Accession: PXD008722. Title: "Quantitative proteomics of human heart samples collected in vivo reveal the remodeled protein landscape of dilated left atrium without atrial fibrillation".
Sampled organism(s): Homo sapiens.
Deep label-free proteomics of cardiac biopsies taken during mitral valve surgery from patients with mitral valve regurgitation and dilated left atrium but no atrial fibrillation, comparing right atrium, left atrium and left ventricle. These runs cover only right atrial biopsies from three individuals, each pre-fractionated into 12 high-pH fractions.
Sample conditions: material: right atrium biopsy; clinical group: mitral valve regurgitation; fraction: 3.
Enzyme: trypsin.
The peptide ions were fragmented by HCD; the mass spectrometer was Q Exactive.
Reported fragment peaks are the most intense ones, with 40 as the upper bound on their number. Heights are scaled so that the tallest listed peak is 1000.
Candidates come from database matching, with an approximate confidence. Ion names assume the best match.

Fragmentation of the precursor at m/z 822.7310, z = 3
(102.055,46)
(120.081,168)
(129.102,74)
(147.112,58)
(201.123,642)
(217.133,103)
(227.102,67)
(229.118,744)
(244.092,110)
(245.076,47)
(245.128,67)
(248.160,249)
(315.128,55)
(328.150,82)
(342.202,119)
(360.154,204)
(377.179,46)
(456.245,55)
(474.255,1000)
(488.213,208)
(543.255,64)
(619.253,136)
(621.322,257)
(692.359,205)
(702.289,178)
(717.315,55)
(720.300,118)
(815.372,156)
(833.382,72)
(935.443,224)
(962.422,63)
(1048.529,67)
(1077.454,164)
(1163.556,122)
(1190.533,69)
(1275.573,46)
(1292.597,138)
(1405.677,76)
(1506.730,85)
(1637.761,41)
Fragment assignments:
102.055	immonium E
120.081	immonium F
129.102	y1-H2O
147.112	y1
201.123	a2
217.133	internal PF-CO
227.102	internal PE
229.118	b2
244.092	internal DQ
245.076	internal ED
245.128	internal PF
248.160	y2
315.128	internal NEA
328.150	internal PET
342.202	b3
360.154	internal PFD
456.245	y4-H2O
474.255	y4
488.213	internal PFDQ
619.253	internal PFDQM
621.322	y5
692.359	y6
720.300	internal PFDQMT
935.443	y8
1048.529	y9
1163.556	y10
1275.573	y11-NH3
1292.597	y11
1405.677	y12
1506.730	y13
1637.761	y14
Leading candidate: N(deam)LIPFDQMTIEDLNEAFPETK (95%)
Molecular formula: C110H168N24O38S; Theoretical neutral mass: 2465.1672 Da; Mass error: +1.6 ppm; Protein match: ATP synthase peripheral stalk subunit d, mitochondrial (ATP5PD, O75947); Location: 124-144; Precursor neutral mass: 2465.171 Da